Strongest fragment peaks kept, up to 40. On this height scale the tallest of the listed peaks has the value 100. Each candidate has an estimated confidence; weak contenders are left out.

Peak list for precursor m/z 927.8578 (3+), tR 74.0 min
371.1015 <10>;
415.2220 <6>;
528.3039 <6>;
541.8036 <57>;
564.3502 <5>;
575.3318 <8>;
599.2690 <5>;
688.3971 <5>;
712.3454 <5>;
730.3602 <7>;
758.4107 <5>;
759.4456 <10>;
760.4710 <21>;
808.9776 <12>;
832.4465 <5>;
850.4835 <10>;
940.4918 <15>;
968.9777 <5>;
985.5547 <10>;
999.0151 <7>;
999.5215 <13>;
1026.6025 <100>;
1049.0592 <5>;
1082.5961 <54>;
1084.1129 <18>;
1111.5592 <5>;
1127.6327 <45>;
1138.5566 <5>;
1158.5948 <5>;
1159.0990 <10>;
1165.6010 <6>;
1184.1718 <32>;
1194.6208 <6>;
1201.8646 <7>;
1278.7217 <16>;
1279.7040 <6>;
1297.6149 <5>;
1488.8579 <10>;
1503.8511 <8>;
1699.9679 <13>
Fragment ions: y5 (575.3318); y7 (759.4456); y9 (985.5547); y10 (1082.5961); y10²⁺ (541.8036); y12 (1278.7217); y14 (1488.8579); y15²⁺ (808.9776); y20²⁺ (1026.6025); y21²⁺ (1084.1129); y22²⁺ (1127.6327); y23²⁺ (1184.1718); b4 (415.2220); b5 (528.3039); b7 (730.3602); b9 (940.4918); b12 (1165.6010); b15 (1503.8511); b17 (1699.9679); b17²⁺ (850.4835); b7-H2O (712.3454); PIPGAK internal (564.3502)
Call: SN[Deamidated]LVISDPIPGAKPLPVPPELAPFVGR (confidence 85%)
Mods: deamidation on N2
Chemical formula: C130H209N31O36
Calculated monoisotopic mass: 2780.5477 Da
Error: +1.4 ppm
Explained intensity: 78%
Bonds covered: 12 of 26
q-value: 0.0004
Taxon: Homo sapiens
Measured neutral mass: 2780.552 Da
Residues the ladder does not order: S1-V4, P8-I9, P10-A12, P14-L15, P16-V17, P19-E20, L21-A22, P23-R27

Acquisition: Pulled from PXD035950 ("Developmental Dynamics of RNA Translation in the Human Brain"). The sample analysed here came from Homo sapiens. The sample: material: cerebral cortex; time: adult. The digest was prepared with trypsin. MS2 spectra: CID, acquired on LTQ Orbitrap Velos.